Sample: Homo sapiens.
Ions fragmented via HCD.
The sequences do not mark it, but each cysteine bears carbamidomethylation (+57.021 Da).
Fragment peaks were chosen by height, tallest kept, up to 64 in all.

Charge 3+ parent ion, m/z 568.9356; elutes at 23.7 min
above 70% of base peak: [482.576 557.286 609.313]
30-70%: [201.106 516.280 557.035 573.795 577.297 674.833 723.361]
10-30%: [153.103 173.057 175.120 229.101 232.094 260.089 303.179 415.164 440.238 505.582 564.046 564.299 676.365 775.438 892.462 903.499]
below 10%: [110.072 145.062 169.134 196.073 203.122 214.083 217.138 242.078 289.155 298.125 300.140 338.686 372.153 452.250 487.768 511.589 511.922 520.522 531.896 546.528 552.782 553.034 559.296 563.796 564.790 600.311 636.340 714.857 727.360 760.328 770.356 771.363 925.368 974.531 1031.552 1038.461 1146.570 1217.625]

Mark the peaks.
m/z 175.120: y1 +R
m/z 303.179: y2 +Q
m/z 440.238: y3 +H
m/z 577.297: y4 +H
m/z 289.155: y4^2+
m/z 676.365: y5 +V
m/z 338.686: y5^2+
m/z 775.438: y6 +V
m/z 903.499: y8 +GA
m/z 452.250: y8^2+
m/z 974.531: y9 +A
m/z 487.768: y9^2+
m/z 1031.552: y10 +G
m/z 516.280: y10^2+
m/z 573.795: y11^2+ +N(+0.98)
m/z 1217.625: y12 +A
m/z 609.313: y12^2+
m/z 674.833: y13^2+ +M
m/z 723.361: y14^2+ +P
m/z 482.576: y14^3+
m/z 511.589: y15^3+ +S
m/z 173.057: b2 +DG
m/z 260.089: b3 +S
m/z 242.078: b3-H2O
m/z 145.062: a2
m/z 232.094: a3
m/z 201.106: PM-CO internal
m/z 229.101: PM internal
m/z 300.140: PMA internal
m/z 415.164: PMAN(+0.98) internal
m/z 110.072: immonium H
m/z 511.922: y15^3+ isotope

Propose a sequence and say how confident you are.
{"DGSPMAN(+0.98)GAGAVVHHQR": "99%"}